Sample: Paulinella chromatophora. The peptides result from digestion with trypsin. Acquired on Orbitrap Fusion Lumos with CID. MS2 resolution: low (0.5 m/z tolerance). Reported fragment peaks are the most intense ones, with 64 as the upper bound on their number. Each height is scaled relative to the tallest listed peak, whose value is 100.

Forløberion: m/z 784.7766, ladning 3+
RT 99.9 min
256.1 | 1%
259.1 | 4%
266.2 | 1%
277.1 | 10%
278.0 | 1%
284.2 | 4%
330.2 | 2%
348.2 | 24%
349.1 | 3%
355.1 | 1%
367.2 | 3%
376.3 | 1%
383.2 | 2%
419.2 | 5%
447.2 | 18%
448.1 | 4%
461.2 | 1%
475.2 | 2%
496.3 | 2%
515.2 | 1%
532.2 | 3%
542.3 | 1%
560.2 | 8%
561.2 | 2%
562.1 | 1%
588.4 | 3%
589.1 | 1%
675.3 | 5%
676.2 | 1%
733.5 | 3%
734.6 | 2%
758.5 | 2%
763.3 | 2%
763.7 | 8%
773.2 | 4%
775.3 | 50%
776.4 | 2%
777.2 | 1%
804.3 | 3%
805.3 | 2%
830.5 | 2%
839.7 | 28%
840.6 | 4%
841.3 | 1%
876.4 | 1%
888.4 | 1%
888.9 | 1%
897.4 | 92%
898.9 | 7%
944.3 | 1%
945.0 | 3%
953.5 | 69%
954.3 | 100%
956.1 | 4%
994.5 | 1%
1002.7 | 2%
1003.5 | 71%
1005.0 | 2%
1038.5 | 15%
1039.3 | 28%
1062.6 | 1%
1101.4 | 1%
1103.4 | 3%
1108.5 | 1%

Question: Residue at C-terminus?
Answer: Lysine (K).

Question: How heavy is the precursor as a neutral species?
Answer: Neutral mass = 3 × (m/z − 1.00728) = 2351.308 Da.

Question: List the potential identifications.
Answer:
1. M(+15.99)EAVLDEPYILLTDK(+229.16)K(+229.16), high

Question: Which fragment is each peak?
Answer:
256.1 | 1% ?
259.1 | 4% b2-H2O
266.2 | 1% ?
277.1 | 10% b2
278.0 | 1% ?
284.2 | 4% ?
330.2 | 2% ?
348.2 | 24% b3
349.1 | 3% ?
355.1 | 1% ?
367.2 | 3% y2²⁺
376.3 | 1% ?
383.2 | 2% ?
419.2 | 5% a4
447.2 | 18% b4
448.1 | 4% b4 M+1
461.2 | 1% ?
475.2 | 2% ?
496.3 | 2% ?
515.2 | 1% ?
532.2 | 3% ?
542.3 | 1% ?
560.2 | 8% b5
561.2 | 2% b5 M+1
562.1 | 1% ?
588.4 | 3% y6²⁺
589.1 | 1% ?
675.3 | 5% b6
676.2 | 1% b6 M+1
733.5 | 3% y2
734.6 | 2% y2 M+1
758.5 | 2% ?
763.3 | 2% ?
763.7 | 8% ?
773.2 | 4% ?
775.3 | 50% y9²⁺
776.4 | 2% ?
777.2 | 1% ?
804.3 | 3% b7
805.3 | 2% b7 M+1
830.5 | 2% ?
839.7 | 28% y10²⁺
840.6 | 4% ?
841.3 | 1% ?
876.4 | 1% ?
888.4 | 1% ?
888.9 | 1% ?
897.4 | 92% y11²⁺
898.9 | 7% ?
944.3 | 1% ?
945.0 | 3% ?
953.5 | 69% y12²⁺
954.3 | 100% ?
956.1 | 4% ?
994.5 | 1% ?
1002.7 | 2% ?
1003.5 | 71% y13²⁺
1005.0 | 2% ?
1038.5 | 15% y14²⁺
1039.3 | 28% ?
1062.6 | 1% ?
1101.4 | 1% ?
1103.4 | 3% y15²⁺
1108.5 | 1% ?

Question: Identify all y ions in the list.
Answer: y2, y6, y9, y10, y11, y12, y13, y14 and y15.

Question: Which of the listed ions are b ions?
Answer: b2, b3, b4, b5, b6 and b7.

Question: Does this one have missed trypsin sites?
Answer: Number missed: 1, directly after K15.